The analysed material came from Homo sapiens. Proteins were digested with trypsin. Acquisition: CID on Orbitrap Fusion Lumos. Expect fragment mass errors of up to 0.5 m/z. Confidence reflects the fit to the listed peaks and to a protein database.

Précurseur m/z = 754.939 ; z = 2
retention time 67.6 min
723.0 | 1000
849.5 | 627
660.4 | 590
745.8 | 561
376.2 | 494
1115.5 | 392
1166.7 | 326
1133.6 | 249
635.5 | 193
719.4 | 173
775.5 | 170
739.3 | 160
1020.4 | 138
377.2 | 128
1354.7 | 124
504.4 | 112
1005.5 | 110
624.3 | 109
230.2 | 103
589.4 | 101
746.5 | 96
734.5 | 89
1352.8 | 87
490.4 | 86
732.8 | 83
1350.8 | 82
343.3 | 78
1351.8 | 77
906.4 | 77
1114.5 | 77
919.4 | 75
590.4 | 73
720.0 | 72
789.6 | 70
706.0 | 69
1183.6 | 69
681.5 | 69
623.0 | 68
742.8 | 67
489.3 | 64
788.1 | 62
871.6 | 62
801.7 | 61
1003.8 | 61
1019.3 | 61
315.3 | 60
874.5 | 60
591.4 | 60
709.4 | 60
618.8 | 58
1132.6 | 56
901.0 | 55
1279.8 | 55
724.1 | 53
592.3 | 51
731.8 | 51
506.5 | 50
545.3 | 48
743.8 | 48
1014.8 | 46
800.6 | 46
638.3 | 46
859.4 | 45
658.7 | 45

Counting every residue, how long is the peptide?
Residues: 9.

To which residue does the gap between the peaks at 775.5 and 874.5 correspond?
The match is valine (V): gap 99.0, residue mass 99.1.

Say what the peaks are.
315.3 -> a1; 343.3 -> b1; 376.2 -> y1; 377.2 -> y1 13C; 489.3 -> b2-NH3; 504.4 -> y2; 635.5 -> b3; 660.4 -> y4; 734.5 -> b4; 745.8 -> prec-H2O++; 775.5 -> y5; 849.5 -> b5; 874.5 -> y6; 906.4 -> b6; 1005.5 -> b7; 1133.6 -> b8; 1166.7 -> y8

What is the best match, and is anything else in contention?
[+229.1629]-IYEVDGVQK[+229.1629] (high)

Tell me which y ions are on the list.
y1, y2, y4, y5, y6 and y8.

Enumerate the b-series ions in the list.
b1, b3, b4, b5, b6, b7 and b8.

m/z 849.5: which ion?
m/z 849.5 is due to b5, that is, the first 5 residues (IYEVD), charge 1+.